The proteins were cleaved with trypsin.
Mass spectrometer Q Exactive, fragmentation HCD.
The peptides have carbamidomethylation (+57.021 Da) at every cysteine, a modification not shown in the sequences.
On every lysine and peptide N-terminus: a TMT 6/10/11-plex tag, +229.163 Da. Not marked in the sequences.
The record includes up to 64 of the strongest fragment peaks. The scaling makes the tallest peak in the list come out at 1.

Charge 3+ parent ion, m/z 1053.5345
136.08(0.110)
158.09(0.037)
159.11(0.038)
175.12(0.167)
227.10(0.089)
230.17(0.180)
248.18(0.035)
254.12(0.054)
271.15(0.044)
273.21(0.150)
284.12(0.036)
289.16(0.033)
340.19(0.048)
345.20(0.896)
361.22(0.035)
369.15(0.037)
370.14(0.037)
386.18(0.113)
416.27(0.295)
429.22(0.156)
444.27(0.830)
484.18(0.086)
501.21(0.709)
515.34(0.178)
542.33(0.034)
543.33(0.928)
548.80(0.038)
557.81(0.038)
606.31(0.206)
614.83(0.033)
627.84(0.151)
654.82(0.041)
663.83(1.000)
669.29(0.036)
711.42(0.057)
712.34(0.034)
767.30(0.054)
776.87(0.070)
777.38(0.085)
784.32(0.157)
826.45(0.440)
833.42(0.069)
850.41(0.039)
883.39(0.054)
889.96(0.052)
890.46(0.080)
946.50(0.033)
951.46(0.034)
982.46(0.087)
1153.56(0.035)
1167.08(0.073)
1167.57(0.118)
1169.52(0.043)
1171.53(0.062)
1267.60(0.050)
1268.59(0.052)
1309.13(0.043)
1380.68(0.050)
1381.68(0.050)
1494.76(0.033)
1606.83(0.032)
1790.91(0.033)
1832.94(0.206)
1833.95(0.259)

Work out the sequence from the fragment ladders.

A neutral mass of 3157.582 Da follows from the precursor at m/z 1053.5345 with charge 3+.

From the C-terminus, the y series, with water plus one proton (19.018) as its origin:
y1 175.12: +156.10 = R
y3 361.22: +186.10 = possibly S + V (order not shown)
y ion 850.41: +489.19 = residues left unassigned
y ion 951.46: +101.05 = T
y ion 1153.56: +202.10 = a mass that would fit T + T
y ion 1267.60: +114.04 = N
y ion 1380.68: +113.08 = L/I
y ion 1606.83: +226.15 = a mass that would fit L/I + L/I
y ion 1832.94: +226.11 = possibly E + P (order not shown)
Mass difference, last y ion to MH+: 1325.65 = residues left unassigned

b ladder as read from the N-terminus, with a proton (1.007) as the base:
b1 345.20: +344.19 = D with the terminal +229.16
b2 444.27: +99.07 = V
b3 543.33: +99.06 = V
b5 711.42: +168.09 = possibly A + P (order not shown)
b6 826.45: +115.03 = D

The complement of y 1832.94 lies 500.21 from b 826.45: residues left unassigned

That gives DVV<gap 168.09>D<gap 500.21><gap 226.11><gap 226.15>LN<gap 202.10>T<gap 489.19><gap 186.10>R; these steps do not settle the rest. Each L may be isoleucine.

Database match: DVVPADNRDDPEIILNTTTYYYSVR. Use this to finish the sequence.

Gap 168.09 -> PA (168.090)
Gap 500.21 -> NRDD (500.198)
Gap 226.11 -> PE (226.095)
Gap 226.15 -> II (226.168)
Gap 202.10 -> TT (202.095)
Gap 489.19 -> YYY (489.190)
Gap 186.10 -> SV (186.100)
The peptide's calculated mass is 3157.577 Da.

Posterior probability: 0.99
Peak labels: [(136.08, "imm Y"), (158.09, "y1-NH3"), (175.12, "y1"), (227.10, "internal-PE"), (230.17, "whole tag"), (271.15, "internal-NR"), (284.12, "internal-PAD"), (340.19, "internal-PEI"), (345.20, "b1"), (361.22, "y3"), (386.18, "internal-DNR"), (416.27, "a2"), (444.27, "b2"), (501.21, "internal-DNRD"), (515.34, "a3"), (543.33, "b3"), (548.80, "b8++"), (606.31, "b9++"), (654.82, "b10-H2O++"), (663.83, "b10++"), (669.29, "internal-PADNRD"), (711.42, "b5"), (776.87, "b12++"), (777.38, "b12++ M+1"), (826.45, "b6"), (833.42, "b13++"), (850.41, "y6"), (889.96, "b14++"), (890.46, "b14++ M+1"), (946.50, "b15++"), (951.46, "y7"), (1153.56, "y9"), (1167.08, "y19++"), (1167.57, "y19++ M+1"), (1267.60, "y10"), (1268.59, "y10 M+1"), (1380.68, "y11"), (1381.68, "y11 M+1"), (1606.83, "y13"), (1832.94, "y15"), (1833.95, "y15 M+1")]